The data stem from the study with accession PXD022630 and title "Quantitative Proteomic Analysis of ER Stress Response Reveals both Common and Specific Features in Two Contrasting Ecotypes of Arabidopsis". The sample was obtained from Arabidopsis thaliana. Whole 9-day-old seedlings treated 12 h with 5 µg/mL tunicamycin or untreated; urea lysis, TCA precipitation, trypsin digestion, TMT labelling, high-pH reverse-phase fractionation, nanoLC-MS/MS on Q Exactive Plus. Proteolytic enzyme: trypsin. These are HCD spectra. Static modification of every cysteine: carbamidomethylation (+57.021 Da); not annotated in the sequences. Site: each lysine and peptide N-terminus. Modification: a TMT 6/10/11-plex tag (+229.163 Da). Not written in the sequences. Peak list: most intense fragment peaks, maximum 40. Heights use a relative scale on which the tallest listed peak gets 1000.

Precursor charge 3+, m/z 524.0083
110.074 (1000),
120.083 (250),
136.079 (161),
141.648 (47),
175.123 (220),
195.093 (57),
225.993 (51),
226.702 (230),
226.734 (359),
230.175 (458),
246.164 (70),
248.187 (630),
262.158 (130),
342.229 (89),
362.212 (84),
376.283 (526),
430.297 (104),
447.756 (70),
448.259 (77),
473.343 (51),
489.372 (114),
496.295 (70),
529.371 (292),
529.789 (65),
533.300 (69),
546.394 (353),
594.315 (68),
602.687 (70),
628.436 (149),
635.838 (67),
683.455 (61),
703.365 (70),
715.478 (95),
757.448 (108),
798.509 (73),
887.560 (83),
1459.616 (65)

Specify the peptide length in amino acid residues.
11 residues long.

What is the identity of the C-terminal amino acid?
Lysine [K].

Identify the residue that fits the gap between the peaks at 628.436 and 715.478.
Delta = 87.042; match: serine (S) (residue mass 87.032).

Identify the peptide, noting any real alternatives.
1. TVVVSTAHGLK (0.99)

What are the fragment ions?
110.07 -> H immonium | 195.09 -> internal HG | 230.18 -> tag ion | 342.23 -> y4++ | 376.28 -> y1 | 430.30 -> b2 | 489.37 -> y2 | 529.37 -> b3 | 546.39 -> y3 | 628.44 -> b4 | 683.46 -> y4 | 715.48 -> b5 | 798.51 -> b6-H2O | 887.56 -> b7

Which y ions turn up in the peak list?
y1, y2, y3 and y4.

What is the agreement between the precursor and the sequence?
Calculation gives m/z 523.9958, hence an error of +23.9 ppm.